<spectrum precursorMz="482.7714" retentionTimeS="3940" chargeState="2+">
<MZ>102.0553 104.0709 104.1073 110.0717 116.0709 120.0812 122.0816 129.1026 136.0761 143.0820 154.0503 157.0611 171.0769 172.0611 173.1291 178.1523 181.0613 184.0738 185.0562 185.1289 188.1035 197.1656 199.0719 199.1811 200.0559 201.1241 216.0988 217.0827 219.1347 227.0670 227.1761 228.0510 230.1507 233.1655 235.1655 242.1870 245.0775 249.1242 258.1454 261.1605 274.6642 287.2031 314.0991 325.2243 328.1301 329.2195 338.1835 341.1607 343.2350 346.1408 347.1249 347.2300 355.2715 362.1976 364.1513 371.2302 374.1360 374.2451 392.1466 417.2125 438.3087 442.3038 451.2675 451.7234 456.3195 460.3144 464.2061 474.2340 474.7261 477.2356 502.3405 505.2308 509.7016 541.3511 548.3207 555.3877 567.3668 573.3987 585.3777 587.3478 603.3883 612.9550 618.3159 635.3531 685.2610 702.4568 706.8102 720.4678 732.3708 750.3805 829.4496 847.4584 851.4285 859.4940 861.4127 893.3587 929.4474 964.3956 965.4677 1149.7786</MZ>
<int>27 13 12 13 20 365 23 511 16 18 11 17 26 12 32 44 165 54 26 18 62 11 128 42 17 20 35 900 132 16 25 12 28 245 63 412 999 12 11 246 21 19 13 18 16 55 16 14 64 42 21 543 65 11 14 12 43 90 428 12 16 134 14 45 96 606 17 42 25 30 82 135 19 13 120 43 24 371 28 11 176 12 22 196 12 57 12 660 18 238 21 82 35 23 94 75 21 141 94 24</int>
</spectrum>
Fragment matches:
y2+	219.1347
y3+	347.2300
y4+	460.3144
y5+	573.3987
y5++	287.2031
y6+	720.4678
b2+	245.0775
b3+	392.1466
b4+	505.2308
b5+	618.3159
b7+	847.4584
y2-H2O+	201.1241
y3-H2O+	329.2195
y4-H2O+	442.3038
y5-H2O+	555.3877
y6-H2O+	702.4568
b2-H2O+	227.0670
b3-H2O+	374.1360
b7-H2O+	829.4496
a2+	217.0827
a3+	364.1513
a4+	477.2356
int. II-CO	199.1811
int. II	227.1761
int. KT	230.1507
int. FI-CO	233.1655
int. IK	242.1870
int. FI	261.1605
int. IKT-H2O	325.2243
int. IKT	343.2350
int. IIK	355.2715
int. FII	374.2451
int. IIKT	456.3195
int. FIIK	502.3405
immonium E	102.0553
immonium F	120.0812
Ranked matches:
#1 DEFIIKTV [99%]
Mods: none; Precursor neutral mass: 963.528 Da

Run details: Origin (species): Homo sapiens. Immunopeptidomics of HLA class I peptides from HCT116 colon cancer cells treated with the PRMT5 inhibitor T1-44 or DMSO vehicle. The aim is to find retained-intron-derived peptides presented on MHC class I after PRMT5 inhibition. Experimental condition: strain: HCT116; material: colon cancer cells. The peptides were measured without protease digestion. Instrument: Orbitrap Fusion Lumos.